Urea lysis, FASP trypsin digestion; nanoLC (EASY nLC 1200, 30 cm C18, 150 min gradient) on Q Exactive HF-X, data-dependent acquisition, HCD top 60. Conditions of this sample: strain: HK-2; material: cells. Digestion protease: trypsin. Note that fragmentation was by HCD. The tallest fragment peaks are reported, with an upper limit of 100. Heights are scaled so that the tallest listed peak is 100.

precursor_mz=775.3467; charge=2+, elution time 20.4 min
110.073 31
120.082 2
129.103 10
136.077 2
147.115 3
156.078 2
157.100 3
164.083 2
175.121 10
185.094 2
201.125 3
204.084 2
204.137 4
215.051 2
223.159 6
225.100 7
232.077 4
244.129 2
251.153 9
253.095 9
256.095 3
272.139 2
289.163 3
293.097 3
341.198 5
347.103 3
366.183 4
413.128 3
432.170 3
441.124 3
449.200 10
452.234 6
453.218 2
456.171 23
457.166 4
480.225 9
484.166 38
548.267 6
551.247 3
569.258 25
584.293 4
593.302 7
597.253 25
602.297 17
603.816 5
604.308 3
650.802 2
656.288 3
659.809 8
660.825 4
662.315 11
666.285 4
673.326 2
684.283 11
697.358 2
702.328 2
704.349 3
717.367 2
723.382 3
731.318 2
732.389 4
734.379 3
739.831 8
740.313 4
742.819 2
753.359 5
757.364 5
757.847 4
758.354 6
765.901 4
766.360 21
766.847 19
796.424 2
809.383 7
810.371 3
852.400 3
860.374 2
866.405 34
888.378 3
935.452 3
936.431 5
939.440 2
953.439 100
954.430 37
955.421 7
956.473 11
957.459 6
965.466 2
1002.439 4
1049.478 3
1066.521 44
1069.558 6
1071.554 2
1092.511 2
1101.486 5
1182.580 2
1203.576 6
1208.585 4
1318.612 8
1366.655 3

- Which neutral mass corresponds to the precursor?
  Applying (m/z − 1.00728) × 2 yields 1548.679 Da.

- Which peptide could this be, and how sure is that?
  AC[+57.0215]DHLSGFNVC[+57.0215]NR
Estimated confidence: firm, 99%

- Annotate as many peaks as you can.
  immonium H 110.073 | immonium F 120.082 | y1 175.121 | LS internal 201.125 | a2 204.084 | HL-CO internal 223.159 | DH-CO internal 225.100 | b2 232.077 | HL internal 251.153 | DH internal 253.095 | y2-NH3 272.139 | y2 289.163 | b3 347.103 | DHL internal 366.183 | C[+57.0215]DH internal 413.128 | y3-NH3 432.170 | y3 449.200 | DHLS internal 453.218 | a4 456.171 | b4 484.166 | y4 548.267 | b10^2+ 551.247 | a5 569.258 | b5 597.253 | y10^2+ 602.297 | y11-H2O^2+ 650.802 | a6 656.288 | y11^2+ 659.809 | y5 662.315 | b6-H2O 666.285 | b6 684.283 | y12-NH3^2+ 731.318 | y12^2+ 739.831 | y6 809.383 | y7 866.405 | b8 888.378 | y8 953.439 | y9 1066.521 | b10 1101.486 | y10 1203.576 | y11 1318.612

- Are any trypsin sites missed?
  No site was missed.